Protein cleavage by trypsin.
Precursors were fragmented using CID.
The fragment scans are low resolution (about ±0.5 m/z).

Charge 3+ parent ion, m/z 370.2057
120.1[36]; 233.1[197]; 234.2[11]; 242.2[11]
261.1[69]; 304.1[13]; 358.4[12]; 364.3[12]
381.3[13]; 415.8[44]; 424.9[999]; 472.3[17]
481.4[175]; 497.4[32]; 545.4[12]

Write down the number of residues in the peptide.
Its length is 9 residues.

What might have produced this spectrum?
FISSIKEER (high)

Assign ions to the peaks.
233.1 (a2); 261.1 (b2); 415.8 (y7-H2O^2+); 424.9 (y7^2+); 481.4 (y8^2+)

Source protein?
6-phosphogluconate dehydrogenase, decarboxylating (gnd, Q931R3), residues 287 to 295.